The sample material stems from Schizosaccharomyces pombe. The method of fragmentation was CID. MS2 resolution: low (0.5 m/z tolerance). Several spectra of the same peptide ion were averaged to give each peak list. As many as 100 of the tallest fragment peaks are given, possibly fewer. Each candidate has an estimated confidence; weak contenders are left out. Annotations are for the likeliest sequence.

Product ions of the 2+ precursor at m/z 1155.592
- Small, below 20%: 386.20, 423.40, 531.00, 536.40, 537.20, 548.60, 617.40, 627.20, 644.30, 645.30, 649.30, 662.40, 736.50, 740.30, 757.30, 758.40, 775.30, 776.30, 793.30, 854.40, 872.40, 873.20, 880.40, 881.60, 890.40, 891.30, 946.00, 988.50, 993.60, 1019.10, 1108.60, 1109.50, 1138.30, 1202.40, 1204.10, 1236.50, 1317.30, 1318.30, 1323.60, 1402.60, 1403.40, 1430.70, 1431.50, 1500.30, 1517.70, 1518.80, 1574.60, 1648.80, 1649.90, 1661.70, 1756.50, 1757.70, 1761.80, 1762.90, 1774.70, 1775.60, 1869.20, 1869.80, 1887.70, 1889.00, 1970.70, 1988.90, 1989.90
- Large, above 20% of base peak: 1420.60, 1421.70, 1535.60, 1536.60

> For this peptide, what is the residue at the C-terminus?
Residue: arginine (R).

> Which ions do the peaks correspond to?
mz,ion
423.40,y3
536.40,y4
649.30,y5
736.50,y6
793.30,y7
880.40,y8
993.60,y9
1108.60,y10
1236.50,y11
1323.60,y12
1420.60,y13
1535.60,y14
1648.80,y15
1761.80,y16
1019.10,y18²⁺
775.30,b6
890.40,b7
1202.40,b10
1430.70,b12
1574.60,b14
1661.70,b15
1774.70,b16
1887.70,b17
1988.90,b18
531.00,b4-H2O
644.30,b5-H2O
757.30,b6-H2O
872.40,b7-H2O
1869.80,b17-H2O
891.30,b7 13C
1109.50,y10 13C
1421.70,y13 13C
1431.50,b12 13C
1536.60,y14 13C
1649.90,y15 13C
1762.90,y16 13C
1775.60,b16 13C
1989.90,b18 13C

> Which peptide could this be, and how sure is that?
1. SWFQLLDPSQDLSGSILTFR (99%)